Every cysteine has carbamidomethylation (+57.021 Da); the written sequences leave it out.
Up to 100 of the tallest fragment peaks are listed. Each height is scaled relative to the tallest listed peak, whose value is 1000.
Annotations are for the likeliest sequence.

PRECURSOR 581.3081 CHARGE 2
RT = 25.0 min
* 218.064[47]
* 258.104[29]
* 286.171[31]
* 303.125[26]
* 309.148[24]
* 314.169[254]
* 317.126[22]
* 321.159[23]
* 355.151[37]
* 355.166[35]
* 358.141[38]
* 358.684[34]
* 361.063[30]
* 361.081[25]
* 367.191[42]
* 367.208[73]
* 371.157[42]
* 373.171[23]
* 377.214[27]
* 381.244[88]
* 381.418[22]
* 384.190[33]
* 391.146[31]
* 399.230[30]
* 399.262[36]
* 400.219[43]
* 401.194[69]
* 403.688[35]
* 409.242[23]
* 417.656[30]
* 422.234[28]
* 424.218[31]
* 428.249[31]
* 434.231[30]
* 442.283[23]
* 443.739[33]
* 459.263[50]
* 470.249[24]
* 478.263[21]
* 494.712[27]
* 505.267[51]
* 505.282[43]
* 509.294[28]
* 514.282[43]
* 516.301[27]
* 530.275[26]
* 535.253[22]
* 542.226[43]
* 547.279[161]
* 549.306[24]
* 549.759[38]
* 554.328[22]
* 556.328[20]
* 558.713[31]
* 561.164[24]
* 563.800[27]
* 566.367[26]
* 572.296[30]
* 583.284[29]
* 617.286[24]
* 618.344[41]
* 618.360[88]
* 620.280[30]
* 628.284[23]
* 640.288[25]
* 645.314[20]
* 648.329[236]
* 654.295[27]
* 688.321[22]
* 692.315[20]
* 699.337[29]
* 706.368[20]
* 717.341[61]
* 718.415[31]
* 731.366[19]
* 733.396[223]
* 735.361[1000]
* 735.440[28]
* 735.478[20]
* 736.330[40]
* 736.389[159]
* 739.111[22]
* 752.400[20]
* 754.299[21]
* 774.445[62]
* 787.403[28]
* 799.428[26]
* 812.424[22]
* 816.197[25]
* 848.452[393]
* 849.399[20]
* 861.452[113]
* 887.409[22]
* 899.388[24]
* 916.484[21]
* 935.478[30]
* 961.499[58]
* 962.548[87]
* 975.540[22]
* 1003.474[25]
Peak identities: 547.28: y5, 648.33: y6 +T, 735.36: y7 +S, 848.45: y8 +I, 314.17: b3 +EAL, 514.28: b5 +IS, 717.34: y7-18, 409.24: b4-18, 286.17: a3, 572.30: parent-18^2+, 373.17: internal GEVS
Call: EALISTGEVSR
Estimated confidence: 0.70
Observed mass: 1160.602 Da

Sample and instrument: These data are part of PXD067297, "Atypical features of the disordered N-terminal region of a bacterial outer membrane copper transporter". Sample source (organism): Caulobacter vibrioides NA1000. Sample conditions: strain: NA1000; medium: PYE. Protein cleavage by trypsin. Tandem mass spectra were obtained on timsTOF Pro.